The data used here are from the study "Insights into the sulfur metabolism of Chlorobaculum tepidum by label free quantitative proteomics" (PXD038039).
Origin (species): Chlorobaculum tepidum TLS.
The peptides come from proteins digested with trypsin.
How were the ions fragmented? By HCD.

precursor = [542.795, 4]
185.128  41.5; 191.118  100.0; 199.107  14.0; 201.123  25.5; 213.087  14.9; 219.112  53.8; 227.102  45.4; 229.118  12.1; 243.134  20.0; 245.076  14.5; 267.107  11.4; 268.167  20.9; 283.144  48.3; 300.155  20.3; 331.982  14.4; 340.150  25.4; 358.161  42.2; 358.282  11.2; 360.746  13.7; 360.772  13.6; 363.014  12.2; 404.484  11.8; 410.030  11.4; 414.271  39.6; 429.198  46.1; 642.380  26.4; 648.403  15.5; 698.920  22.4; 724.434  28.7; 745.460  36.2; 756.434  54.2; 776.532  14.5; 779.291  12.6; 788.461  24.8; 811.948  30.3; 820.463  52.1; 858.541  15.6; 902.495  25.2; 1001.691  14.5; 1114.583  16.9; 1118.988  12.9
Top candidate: FAFYQDILRLPDM(ox)KPAVK, strong, 90%
Elemental formula: C102H158N24O26S | Theoretical neutral mass: 2167.1500 Da | Share of listed intensity explained: 42% | Bond coverage: 6 of 17 | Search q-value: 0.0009 | Precursor neutral mass: 2167.151 Da | Order not shown by the fragments: F1-A2, F3-Y4, L8-K14, P15-K18
Fragment ions:
  191.118 a(2)
  756.434 y(13)(2+)
  219.112 b(2)
  820.463 y(14)(2+)
  414.271 y(4)
  811.948 y(14)-NH3(2+)
  724.434 y(13)-CH4SO(2+)
  642.380 y(11)(2+)
  788.461 y(14)-CH4SO(2+)
  698.920 y(12)(2+)
  268.167 internal PAV